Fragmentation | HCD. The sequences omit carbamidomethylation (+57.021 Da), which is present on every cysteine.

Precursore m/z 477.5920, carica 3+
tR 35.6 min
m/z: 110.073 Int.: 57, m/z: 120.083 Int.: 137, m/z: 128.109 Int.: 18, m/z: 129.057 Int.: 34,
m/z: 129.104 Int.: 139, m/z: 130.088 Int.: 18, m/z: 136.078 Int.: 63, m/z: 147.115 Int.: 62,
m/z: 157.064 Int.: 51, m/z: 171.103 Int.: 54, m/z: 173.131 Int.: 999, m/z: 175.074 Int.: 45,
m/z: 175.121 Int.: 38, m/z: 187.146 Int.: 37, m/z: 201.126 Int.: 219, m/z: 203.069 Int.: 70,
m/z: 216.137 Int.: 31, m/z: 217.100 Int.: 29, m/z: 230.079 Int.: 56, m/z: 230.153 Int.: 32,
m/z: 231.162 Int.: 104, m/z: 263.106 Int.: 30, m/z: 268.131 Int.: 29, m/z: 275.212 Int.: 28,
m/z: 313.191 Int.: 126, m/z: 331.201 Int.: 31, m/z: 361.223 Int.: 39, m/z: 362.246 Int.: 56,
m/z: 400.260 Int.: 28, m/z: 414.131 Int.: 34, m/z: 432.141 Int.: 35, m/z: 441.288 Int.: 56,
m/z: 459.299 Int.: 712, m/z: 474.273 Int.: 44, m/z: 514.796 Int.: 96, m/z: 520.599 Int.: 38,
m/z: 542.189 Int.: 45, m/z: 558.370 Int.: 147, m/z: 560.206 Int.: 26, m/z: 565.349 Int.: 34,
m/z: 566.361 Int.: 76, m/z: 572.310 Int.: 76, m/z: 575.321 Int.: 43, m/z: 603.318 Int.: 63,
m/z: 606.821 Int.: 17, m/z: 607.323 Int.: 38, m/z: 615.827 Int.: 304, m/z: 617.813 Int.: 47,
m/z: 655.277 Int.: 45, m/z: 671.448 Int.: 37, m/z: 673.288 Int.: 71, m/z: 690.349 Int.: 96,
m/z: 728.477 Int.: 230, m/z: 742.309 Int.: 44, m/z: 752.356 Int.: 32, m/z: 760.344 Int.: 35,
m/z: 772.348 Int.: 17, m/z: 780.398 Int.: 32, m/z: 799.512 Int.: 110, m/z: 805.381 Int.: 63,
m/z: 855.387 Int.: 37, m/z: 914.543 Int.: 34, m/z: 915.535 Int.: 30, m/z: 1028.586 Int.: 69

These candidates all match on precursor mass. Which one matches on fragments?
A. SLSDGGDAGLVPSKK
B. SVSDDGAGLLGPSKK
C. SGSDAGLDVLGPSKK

A: SLSDGGDAGLVPSKK. Matched ions (b and y): 16 for A, 7 for B and 6 for C.

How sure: 99%
Annotation: [(173.131, "a2"), (459.299, "y4"), (615.827, "y13^2+"), (728.477, "y7"), (201.126, "b2"), (558.370, "y5"), (129.104, "y1-H2O"), (313.191, "internal PSK"), (799.512, "y8"), (514.796, "y11^2+"), (572.310, "y12^2+"), (203.069, "internal SD"), (1028.586, "y11"), (147.115, "y1"), (441.288, "y4-H2O"), (230.079, "internal DGG"), (362.246, "y3"), (175.074, "internal SD-CO"), (742.309, "b9-H2O"), (855.387, "b10-H2O"), (671.448, "y6"), (914.543, "y9"), (230.153, "y4^2+"), (216.137, "internal SK"), (400.260, "y8^2+"), (275.212, "y2"), (130.088, "y1-NH3"), (606.821, "y13-H2O^2+")]